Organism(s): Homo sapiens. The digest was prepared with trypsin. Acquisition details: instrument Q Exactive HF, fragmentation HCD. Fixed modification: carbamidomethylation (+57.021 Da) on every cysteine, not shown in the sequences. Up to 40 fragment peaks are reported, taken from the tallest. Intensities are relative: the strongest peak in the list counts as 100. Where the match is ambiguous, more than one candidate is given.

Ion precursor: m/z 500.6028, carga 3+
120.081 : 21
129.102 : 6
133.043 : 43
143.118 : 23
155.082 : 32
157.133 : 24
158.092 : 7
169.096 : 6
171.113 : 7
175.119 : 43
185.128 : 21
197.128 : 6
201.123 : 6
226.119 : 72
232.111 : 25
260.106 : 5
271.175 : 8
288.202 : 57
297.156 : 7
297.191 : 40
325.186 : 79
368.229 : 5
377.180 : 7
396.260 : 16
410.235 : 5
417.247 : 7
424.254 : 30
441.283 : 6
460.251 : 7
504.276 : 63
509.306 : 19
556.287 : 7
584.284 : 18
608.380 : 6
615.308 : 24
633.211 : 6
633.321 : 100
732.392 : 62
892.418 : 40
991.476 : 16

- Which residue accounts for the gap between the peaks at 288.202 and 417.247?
  The residue matching the gap of 129.045 is glutamate (E), residue mass 129.043.

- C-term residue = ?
  Arginine [R].

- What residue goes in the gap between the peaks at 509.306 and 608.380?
  Gap 99.074: valine (V), residue mass 99.068.

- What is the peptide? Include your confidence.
    IAPGAVVCVESEIR, very strong

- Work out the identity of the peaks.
  imm. C(cam) = 133.04 | internal AV-CO = 143.12 | internal PG = 155.08 | a2+ = 157.13 | y1-NH3+ = 158.09 | internal AP = 169.10 | internal AV = 171.11 | y1+ = 175.12 | b2+ = 185.13 | internal APG = 226.12 | internal VC-CO = 232.11 | internal VC = 260.11 | y2-NH3+ = 271.18 | y2+ = 288.20 | internal APGA = 297.16 | internal PGAV = 325.19 | b5+ = 410.24 | y3+ = 417.25 | internal PGAVV = 424.25 | y4+ = 504.28 | b6+ = 509.31 | internal PGAVVC = 584.28 | b7+ = 608.38 | y5-H2O+ = 615.31 | y5+ = 633.32 | y6+ = 732.39 | y7+ = 892.42 | y8+ = 991.48